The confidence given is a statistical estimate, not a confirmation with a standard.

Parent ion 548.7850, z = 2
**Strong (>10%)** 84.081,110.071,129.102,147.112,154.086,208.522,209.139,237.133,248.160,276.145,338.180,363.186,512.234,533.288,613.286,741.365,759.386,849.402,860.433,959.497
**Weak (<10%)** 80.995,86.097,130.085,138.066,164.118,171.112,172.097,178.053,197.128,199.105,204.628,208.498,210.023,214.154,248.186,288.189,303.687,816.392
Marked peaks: 147.112 [y1] | 248.160 [y2] | 363.186 [y3] | 533.288 [y5] | 759.386 [y7] | 860.433 [y8] | 959.497 [y9] | 237.133 [b2] | 338.180 [b3] | 849.402 [b8] | 129.102 [y1-H2O] | 130.085 [y1-NH3] | 209.139 [a2] | 171.112 [GL internal] | 512.234 [PEGLD internal] | 84.081 [Imm-K-NH3] | 86.097 [Imm-L/I] | 110.071 [Imm-H]
Suggested sequence: HVTPEGLDTK
Confidence in the match: high, 99%
PTMs: none | Chemical formula: C47H77N13O17 | Matched intensity: 80% | Bonds covered: 7 of 9 | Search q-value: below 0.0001 | Protein: Ribonucleoside-diphosphate reductase (RAM_14635, A0A9R0U8C9) | Protein's organism: Amycolatopsis mediterranei | Measured neutral mass: 1095.555 Da | Stretches of unproven order: P4-E5, G6-L7

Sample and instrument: The sample was prepared from Amycolatopsis mediterranei S699. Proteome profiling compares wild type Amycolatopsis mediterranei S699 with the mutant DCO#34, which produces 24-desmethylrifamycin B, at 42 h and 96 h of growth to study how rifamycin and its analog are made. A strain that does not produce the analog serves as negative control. Experimental condition: material: cells. Protein cleavage by trypsin. Data acquired on Q Exactive.